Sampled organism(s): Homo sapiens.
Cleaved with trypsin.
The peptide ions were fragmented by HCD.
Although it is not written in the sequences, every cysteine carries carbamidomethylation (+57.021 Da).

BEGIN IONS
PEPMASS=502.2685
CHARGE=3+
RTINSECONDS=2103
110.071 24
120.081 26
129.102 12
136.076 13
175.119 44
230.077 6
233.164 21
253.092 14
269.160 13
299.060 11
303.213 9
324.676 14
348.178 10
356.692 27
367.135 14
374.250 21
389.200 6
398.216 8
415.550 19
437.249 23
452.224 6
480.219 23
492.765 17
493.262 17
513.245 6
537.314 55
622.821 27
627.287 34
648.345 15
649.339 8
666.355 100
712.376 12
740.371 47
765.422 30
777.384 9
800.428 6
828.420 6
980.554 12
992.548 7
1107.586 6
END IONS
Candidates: {"FLHDNIVEYAKR": "very strong, 99%"}
PTMs: none
Monoisotopic mass: 1503.7834 Da
Backbone bonds with an ion: 10 of 11
Protein: Ethanolamine-phosphate phospho-lyase (ETNPPL, Q8TBG4)
Residues: 83-94
Protein's organism: Homo sapiens
Observed mass: 1503.784 Da
Order not fixed by the main ion series: F1-L2
Assigned peaks:
110.071 → Imm-H
120.081 → Imm-F
136.076 → Imm-Y
175.119 → y1
230.077 → int. DN
233.164 → a2
253.092 → int. HD
269.160 → y4++
303.213 → y2
324.676 → y5-H2O++
367.135 → int. HDN
374.250 → y3
398.216 → b3
415.550 → y10+++
480.219 → int. LHDN
513.245 → b4
537.314 → y4
622.821 → y10++
627.287 → b5
648.345 → y5-H2O
666.355 → y5
712.376 → a6
740.371 → b6
765.422 → y6
992.548 → y8
1107.586 → y9